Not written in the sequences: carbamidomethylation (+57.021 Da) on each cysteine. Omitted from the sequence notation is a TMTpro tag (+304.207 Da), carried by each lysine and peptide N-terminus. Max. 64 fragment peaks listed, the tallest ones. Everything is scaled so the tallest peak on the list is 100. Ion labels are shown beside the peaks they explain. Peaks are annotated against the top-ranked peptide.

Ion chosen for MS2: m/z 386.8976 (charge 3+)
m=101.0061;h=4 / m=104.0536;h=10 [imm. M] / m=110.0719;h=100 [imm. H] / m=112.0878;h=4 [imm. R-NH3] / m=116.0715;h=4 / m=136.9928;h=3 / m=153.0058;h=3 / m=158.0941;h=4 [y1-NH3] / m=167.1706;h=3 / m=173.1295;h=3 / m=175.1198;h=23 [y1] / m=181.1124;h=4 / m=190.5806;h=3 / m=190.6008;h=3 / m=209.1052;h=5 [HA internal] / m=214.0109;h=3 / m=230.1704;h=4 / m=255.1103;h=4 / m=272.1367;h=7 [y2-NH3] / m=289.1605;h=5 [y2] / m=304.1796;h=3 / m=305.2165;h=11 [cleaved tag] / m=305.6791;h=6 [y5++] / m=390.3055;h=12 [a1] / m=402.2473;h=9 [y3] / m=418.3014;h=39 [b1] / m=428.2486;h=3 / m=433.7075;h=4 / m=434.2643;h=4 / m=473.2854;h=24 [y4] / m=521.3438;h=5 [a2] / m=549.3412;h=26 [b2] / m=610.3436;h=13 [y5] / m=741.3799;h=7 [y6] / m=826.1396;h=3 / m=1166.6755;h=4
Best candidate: IMHAINR 0.99
Molecular formula: C44[13C]7H88N14[15N]2O12S | Theoretical neutral mass: 1157.6664 Da | Precursor mass error: +3.9 ppm | Bond coverage: 6 of 6 | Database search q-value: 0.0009 | Protein match: Dipeptidyl peptidase 4 (Dpp4, P28843) | Location: 584-590 | Protein's organism: Mus musculus | Stretches of unproven order: none

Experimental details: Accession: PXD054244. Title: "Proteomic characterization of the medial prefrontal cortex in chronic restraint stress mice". Species: Mus musculus. Experimental condition: material: medial prefrontal cortex. The proteins had been digested by trypsin. Which instrument? Orbitrap Fusion Lumos.